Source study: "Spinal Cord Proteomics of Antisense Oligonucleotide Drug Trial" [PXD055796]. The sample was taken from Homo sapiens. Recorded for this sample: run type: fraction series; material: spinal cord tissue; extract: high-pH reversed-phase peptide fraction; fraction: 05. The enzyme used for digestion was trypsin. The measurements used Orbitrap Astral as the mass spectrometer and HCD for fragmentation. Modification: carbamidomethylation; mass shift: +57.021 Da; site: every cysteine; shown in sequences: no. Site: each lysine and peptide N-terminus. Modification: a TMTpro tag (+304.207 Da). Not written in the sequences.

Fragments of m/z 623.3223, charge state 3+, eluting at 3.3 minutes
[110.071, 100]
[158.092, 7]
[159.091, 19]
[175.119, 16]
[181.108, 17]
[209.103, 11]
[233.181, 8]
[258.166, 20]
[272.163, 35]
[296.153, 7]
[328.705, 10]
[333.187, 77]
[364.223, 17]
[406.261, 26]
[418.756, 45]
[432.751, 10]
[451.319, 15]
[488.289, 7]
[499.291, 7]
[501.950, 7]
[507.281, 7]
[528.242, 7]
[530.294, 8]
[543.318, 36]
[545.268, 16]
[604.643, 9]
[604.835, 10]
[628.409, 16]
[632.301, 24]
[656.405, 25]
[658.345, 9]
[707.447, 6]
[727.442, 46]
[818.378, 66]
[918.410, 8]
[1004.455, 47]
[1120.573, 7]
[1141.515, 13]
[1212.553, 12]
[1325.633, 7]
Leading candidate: THIAHWWSPDGTR, confident, 99%
Mass error: +0.0 ppm
Explained intensity: 78%
Bond coverage: 10 of 12
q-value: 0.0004
Residues whose order the peaks leave open: P9-D10, G11-T12
Peak identities: y1 (175.119); y3 (333.187); y5 (545.268); y6 (632.301); y7 (818.378); y8 (1004.455); y9 (1141.515); y10 (1212.553); y11 (1325.633); b1 (406.261); b2 (543.318); b2²⁺ (272.163); b3 (656.405); b3²⁺ (328.705); b4 (727.442); b4²⁺ (364.223); b5²⁺ (432.751); y1-NH3 (158.092); y5-NH3 (528.242); a3 (628.409); internal AH-CO (181.108); internal AH (209.103); Imm-H (110.071); Imm-W (159.091)